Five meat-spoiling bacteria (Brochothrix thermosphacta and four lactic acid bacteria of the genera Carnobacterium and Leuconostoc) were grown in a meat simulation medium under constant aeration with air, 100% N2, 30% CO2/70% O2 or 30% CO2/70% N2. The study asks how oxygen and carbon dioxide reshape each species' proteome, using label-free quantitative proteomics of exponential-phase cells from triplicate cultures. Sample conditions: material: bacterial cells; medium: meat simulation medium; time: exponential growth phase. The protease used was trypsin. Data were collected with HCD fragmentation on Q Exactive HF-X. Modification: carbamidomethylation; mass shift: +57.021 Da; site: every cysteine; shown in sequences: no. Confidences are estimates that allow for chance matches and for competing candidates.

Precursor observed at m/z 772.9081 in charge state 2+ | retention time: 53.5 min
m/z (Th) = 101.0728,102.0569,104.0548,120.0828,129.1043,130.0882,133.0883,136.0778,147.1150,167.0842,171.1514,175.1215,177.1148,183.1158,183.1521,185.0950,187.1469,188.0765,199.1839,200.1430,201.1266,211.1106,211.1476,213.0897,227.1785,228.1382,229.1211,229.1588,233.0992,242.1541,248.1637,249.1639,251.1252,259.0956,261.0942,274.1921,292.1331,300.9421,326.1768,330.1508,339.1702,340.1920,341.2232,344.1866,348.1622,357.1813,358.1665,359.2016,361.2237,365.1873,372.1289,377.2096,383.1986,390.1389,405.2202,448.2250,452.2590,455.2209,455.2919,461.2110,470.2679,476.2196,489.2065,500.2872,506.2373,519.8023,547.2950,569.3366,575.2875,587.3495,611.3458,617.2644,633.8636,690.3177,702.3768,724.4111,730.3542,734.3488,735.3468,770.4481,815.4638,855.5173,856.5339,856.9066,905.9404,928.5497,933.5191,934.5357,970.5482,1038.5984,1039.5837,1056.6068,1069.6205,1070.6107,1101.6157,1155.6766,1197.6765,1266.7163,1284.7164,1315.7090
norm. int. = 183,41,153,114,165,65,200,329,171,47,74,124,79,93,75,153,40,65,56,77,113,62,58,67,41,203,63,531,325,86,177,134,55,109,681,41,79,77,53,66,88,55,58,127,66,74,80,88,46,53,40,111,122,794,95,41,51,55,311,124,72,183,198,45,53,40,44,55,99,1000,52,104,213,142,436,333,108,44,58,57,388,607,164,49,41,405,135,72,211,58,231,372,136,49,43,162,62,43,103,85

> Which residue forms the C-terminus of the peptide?
K = lysine.

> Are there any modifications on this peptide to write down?
Negative.

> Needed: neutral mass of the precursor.
Multiplying (m/z − 1.00728) by 2 gives a neutral mass of 1543.802 Da.

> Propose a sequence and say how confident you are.
MEEVQLIDPIETK [99%]

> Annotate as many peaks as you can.
- 147.1150: y1
- 248.1637: y2
- 377.2096: y3
- 587.3495: y5
- 702.3768: y6
- 815.4638: y7
- 928.5497: y8
- 1056.6068: y9
- 1155.6766: y10
- 1284.7164: y11
- 261.0942: b2
- 390.1389: b3
- 489.2065: b4
- 617.2644: b5
- 730.3542: b6
- 129.1043: y1-H2O
- 130.0882: y1-NH3
- 359.2016: y3-H2O
- 569.3366: y5-H2O
- 1038.5984: y9-H2O
- 1039.5837: y9-NH3
- 519.8023: y9-H2O 2+
- 1266.7163: y11-H2O
- 633.8636: y11-H2O 2+
- 372.1289: b3-H2O
- 233.0992: a2
- 461.2110: a4
- 183.1521: PI-CO internal
- 185.0950: DP-CO internal
- 199.1839: LI-CO internal
- 200.1430: VQ-CO internal
- 201.1266: EV-CO internal
- 211.1106: EV-H2O internal
- 211.1476: PI internal
- 213.0897: DP internal
- 227.1785: LI internal
- 228.1382: VQ internal
- 229.1211: EV internal
- 242.1541: QL internal
- 259.0956: EE internal
- 326.1768: IDP internal
- 339.1702: EVQ-H2O internal
- 340.1920: PIE internal
- 341.2232: VQL internal
- 344.1866: IET internal
- 357.1813: EVQ internal
- 358.1665: EEV internal
- 455.2209: DPIE internal
- 470.2679: EVQL internal
- 101.0728: immonium Q
- 102.0569: immonium E
- 104.0548: immonium M

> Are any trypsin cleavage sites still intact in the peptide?
No, none.